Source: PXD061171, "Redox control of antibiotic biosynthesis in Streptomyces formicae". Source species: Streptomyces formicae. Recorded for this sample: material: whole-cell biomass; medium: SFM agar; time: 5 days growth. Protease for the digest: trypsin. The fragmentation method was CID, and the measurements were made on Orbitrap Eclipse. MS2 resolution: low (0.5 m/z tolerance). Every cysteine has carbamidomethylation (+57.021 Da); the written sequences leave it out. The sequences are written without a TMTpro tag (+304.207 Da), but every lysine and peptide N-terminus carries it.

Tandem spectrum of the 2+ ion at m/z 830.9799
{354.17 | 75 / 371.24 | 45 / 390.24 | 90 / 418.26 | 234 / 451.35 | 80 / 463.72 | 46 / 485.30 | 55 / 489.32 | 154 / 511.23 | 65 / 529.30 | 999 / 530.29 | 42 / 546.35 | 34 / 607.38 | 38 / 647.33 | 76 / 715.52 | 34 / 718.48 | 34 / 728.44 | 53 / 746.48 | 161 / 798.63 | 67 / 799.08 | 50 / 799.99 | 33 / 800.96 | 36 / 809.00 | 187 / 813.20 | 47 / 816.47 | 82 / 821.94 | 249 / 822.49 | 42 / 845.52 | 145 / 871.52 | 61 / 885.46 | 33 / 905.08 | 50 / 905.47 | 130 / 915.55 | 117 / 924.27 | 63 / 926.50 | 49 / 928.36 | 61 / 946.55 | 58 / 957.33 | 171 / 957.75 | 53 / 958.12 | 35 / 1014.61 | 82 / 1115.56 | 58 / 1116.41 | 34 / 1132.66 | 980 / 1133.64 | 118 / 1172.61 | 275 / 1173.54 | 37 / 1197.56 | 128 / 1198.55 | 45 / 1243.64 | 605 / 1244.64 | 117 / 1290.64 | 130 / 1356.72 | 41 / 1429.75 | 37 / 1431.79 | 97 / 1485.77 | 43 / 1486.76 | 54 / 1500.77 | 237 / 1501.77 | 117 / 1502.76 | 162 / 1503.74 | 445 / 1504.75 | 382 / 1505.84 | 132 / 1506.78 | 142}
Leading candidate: LAGTVVTADGTPVR
Confidence: 0.99
Lower-ranked matches: none
Calculated monoisotopic mass: 1659.9480 Da; Error: -1.7 ppm; Intensity explained: 60%; Bonds covered: 10 of 13; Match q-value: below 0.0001; Organism: Streptomyces formicae
Peak annotations:
{354.17 | 75 <y3-17> / 371.24 | 45 <y3> / 390.24 | 90 <a1> / 418.26 | 234 <b1> / 451.35 | 80 <unknown> / 463.72 | 46 <unknown> / 485.30 | 55 <unknown> / 489.32 | 154 <b2> / 511.23 | 65 <y5-18> / 529.30 | 999 <y5> / 530.29 | 42 <y5 M+1> / 546.35 | 34 <b3> / 607.38 | 38 <unknown> / 647.33 | 76 <b4> / 715.52 | 34 <unknown> / 718.48 | 34 <a5> / 728.44 | 53 <b5-18> / 746.48 | 161 <b5> / 798.63 | 67 <unknown> / 799.08 | 50 <unknown> / 799.99 | 33 <unknown> / 800.96 | 36 <unknown> / 809.00 | 187 <unknown> / 813.20 | 47 <unknown> / 816.47 | 82 <y8> / 821.94 | 249 <p-18^2> / 822.49 | 42 <unknown> / 845.52 | 145 <b6> / 871.52 | 61 <unknown> / 885.46 | 33 <unknown> / 905.08 | 50 <unknown> / 905.47 | 130 <unknown> / 915.55 | 117 <y9> / 924.27 | 63 <unknown> / 926.50 | 49 <unknown> / 928.36 | 61 <unknown> / 946.55 | 58 <b7> / 957.33 | 171 <unknown> / 957.75 | 53 <unknown> / 958.12 | 35 <unknown> / 1014.61 | 82 <y10> / 1115.56 | 58 <y11> / 1116.41 | 34 <y11 M+1> / 1132.66 | 980 <b9> / 1133.64 | 118 <b9 M+1> / 1172.61 | 275 <y12> / 1173.54 | 37 <y12 M+1> / 1197.56 | 128 <unknown> / 1198.55 | 45 <unknown> / 1243.64 | 605 <y13> / 1244.64 | 117 <y13 M+1> / 1290.64 | 130 <b11> / 1356.72 | 41 <unknown> / 1429.75 | 37 <unknown> / 1431.79 | 97 <unknown> / 1485.77 | 43 <unknown> / 1486.76 | 54 <b13> / 1500.77 | 237 <unknown> / 1501.77 | 117 <unknown> / 1502.76 | 162 <unknown> / 1503.74 | 445 <unknown> / 1504.75 | 382 <unknown> / 1505.84 | 132 <unknown> / 1506.78 | 142 <unknown>}